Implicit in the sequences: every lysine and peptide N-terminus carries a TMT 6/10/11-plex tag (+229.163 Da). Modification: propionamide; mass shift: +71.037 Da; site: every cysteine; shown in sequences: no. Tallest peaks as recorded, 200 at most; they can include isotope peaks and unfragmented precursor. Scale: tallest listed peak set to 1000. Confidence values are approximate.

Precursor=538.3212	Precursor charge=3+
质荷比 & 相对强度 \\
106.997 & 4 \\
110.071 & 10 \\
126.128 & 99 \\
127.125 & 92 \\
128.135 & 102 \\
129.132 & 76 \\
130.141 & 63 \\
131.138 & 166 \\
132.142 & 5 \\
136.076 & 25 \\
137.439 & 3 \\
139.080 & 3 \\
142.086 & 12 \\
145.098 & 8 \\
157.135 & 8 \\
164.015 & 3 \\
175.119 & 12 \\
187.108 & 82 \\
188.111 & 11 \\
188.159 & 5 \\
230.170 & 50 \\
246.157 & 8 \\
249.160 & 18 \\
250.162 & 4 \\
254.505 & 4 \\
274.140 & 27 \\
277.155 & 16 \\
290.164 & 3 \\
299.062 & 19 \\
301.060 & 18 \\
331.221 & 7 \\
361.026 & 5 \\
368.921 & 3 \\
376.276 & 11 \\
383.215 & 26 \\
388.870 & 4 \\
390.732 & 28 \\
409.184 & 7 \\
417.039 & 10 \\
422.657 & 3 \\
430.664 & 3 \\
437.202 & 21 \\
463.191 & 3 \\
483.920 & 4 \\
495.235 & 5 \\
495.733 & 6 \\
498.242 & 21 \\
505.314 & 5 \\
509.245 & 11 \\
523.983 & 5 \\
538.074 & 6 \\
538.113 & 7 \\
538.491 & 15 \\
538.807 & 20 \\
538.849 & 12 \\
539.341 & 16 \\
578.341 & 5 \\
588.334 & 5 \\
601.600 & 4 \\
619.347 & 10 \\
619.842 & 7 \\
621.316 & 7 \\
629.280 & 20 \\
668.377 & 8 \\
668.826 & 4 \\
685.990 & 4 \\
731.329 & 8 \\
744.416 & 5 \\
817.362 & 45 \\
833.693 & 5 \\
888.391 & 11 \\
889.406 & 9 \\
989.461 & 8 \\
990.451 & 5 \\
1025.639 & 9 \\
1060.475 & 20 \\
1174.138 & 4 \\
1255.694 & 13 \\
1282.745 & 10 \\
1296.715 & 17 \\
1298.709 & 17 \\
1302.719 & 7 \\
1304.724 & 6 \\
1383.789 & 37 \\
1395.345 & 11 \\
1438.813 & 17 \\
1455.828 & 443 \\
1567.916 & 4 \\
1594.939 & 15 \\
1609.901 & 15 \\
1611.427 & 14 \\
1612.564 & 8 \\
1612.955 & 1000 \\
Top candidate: TQEKYEK
Reliability: 90%
Monoisotopic mass: 1611.9441 Da | Precursor mass error: -1.4 ppm
Peak labels:
| m/z | ion |
|---|---|
| 126.128 | tag reporter |
| 127.125 | tag reporter |
| 128.135 | tag reporter |
| 129.132 | tag reporter |
| 130.141 | tag reporter |
| 131.138 | tag reporter |
| 132.142 | tag reporter 13C |
| 136.076 | imm(Y) |
| 230.170 | cleaved tag |
| 331.221 | b(1) |
| 376.276 | y(1) |
| 505.314 | y(2) |
| 619.347 | b(6)^2 |
| 668.377 | y(3) |
| 1025.639 | y(4) |
| 1282.745 | y(6) |
| 1612.955 | parent |

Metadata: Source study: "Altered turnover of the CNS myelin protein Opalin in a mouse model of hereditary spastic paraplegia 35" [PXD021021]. Taxon: Mus musculus. The sample: material: brain myelin; mixed conditions: wild type and FA2H knockout at 6, 13 and 17 months. The digestion used trypsin. MS/MS acquired on LTQ Orbitrap Velos. The peak lists were processed by MaxQuant, which moves fragments of known charge to their 1+ m/z.